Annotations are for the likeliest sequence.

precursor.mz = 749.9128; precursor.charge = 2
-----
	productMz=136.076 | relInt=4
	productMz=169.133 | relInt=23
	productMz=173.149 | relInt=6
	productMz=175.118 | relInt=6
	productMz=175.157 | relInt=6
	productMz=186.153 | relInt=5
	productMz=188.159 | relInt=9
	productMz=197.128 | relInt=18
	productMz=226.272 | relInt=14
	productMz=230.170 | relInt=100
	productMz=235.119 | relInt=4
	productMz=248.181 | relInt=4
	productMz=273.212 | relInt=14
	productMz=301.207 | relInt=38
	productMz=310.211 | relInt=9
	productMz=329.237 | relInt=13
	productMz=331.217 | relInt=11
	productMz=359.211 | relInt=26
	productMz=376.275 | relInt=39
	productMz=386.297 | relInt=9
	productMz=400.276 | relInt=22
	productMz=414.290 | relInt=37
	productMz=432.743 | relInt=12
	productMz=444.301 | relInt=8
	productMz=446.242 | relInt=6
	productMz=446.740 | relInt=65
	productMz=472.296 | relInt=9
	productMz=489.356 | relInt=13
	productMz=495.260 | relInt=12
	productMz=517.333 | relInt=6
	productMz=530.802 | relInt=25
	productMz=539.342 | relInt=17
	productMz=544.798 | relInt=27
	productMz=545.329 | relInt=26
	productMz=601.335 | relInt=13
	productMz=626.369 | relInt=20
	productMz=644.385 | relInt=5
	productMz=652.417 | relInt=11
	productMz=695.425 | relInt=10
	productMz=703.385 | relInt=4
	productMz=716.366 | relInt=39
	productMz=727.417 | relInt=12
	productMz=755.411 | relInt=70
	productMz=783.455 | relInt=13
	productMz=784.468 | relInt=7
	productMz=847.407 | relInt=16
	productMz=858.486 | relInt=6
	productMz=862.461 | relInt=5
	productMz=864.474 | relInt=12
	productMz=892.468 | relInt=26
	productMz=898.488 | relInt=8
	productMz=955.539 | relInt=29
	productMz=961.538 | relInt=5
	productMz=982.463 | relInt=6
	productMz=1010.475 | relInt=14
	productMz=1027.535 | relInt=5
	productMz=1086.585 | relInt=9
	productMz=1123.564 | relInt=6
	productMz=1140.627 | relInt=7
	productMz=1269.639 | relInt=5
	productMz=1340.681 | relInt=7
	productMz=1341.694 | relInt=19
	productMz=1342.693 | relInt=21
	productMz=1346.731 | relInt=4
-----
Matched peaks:
  136.08 Y immonium
  230.17 cleaved tag
  331.22 a1
  359.21 b1
  376.28 y1
  444.30 a2
  472.30 b2
  489.36 y2
  601.34 b3
  652.42 y3
  716.37 b4
  783.46 y4
  847.41 b5
  898.49 y5
  1010.48 b6
  1027.54 y6
  1123.56 b7
  1140.63 y7
Best hit: [+229.1629]-ELEDMYLK[+229.1629]
Reliability: 0.99
Error: -2.9 ppm
Cleavages seen: 7 of 7
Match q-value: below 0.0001
Protein: Switch-associated protein 70 (SWAP70, Q9UH65)
Position in protein: 421-428
Observed mass: 1497.811 Da
Residues whose order the peaks leave open: none

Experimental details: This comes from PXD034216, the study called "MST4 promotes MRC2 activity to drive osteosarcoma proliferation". Taxon: Homo sapiens. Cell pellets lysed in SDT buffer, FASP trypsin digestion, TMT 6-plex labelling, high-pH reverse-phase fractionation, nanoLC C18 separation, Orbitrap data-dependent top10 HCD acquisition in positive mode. The sample: strain: SaOS-2; material: osteosarcoma cells; tmt mix: MST4 overexpression and empty vector control, three replicates each. The proteins had been digested by trypsin. Spectra from Orbitrap Fusion, fragmentation method HCD.